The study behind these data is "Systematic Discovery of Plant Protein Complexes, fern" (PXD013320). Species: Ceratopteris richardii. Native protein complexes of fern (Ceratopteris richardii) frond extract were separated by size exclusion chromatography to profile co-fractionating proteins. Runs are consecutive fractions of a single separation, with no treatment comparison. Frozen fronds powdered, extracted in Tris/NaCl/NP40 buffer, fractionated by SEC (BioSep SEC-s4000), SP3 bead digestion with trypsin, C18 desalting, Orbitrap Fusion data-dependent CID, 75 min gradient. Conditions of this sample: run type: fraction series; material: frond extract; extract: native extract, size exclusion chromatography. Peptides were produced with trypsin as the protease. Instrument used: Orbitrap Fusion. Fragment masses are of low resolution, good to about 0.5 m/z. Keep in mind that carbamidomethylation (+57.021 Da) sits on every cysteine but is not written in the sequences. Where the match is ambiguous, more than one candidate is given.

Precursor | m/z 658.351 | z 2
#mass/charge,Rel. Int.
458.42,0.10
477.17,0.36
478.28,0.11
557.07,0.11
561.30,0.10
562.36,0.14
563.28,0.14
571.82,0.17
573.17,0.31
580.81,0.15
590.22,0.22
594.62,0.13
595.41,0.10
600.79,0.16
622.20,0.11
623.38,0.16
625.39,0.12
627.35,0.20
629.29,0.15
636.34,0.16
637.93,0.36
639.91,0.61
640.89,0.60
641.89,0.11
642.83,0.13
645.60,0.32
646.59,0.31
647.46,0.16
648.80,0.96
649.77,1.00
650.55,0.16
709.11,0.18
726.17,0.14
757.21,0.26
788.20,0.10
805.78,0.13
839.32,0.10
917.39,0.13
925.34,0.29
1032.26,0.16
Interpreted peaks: 477.17 y4, 590.22 y5, 917.39 y8, 1032.26 y9, 627.35 b6, 726.17 b7, 839.32 b8, 573.17 y10++ or y5-NH3, 478.28 y4 iso1
Possible sequences: {"VAIDNNVLSNTR": "99%"}
Formula: C54H94N18O20
Theoretical neutral mass: 1314.6892 Da
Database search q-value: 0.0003